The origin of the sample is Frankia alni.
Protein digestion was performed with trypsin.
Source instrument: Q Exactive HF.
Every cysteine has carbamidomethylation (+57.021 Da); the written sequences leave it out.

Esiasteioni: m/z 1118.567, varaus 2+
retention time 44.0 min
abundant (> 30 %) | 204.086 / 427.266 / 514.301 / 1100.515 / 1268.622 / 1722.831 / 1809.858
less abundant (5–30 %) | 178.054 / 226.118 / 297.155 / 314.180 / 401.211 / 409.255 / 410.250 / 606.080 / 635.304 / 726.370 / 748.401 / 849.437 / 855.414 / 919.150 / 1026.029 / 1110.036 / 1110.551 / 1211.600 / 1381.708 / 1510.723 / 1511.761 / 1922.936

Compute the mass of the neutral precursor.
Taking the proton mass 1.00728 off the m/z and then multiplying by 2 gives 2235.119 Da.

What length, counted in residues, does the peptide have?
The peptide has 22 residues.

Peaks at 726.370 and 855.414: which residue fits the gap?
The gap comes to 129.044. The residue that fits is glutamate (E), residue mass 129.043.

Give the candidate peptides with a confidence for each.
ANKISPDELGGGTFTLTNTGSR (almost certain, 99%)

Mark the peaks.
y18 1809.858, y17 1722.831, b4 427.266, y13 1268.622, b5 514.301, y19 1922.936, b3 314.180, y15 1510.723, b4-H2O 409.255, precursor-NH3^2+ 1110.036, y14 1381.708, y6 635.304, y7 748.401, b7 726.370, y12 1211.600, y20^2+ 1026.029, b3-NH3 297.155, b8 855.414, y8 849.437

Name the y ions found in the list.
y6, y7, y8, y12, y13, y14, y15, y17, y18, y19 and y20.

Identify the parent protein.
Dihydrolipoamide acetyltransferase component of pyruvate dehydrogenase complex (sucB, Q0RFF3), residues 398 to 419.

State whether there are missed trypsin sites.
1; cleavage was missed after K3.

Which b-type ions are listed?
b3, b4, b5, b7 and b8.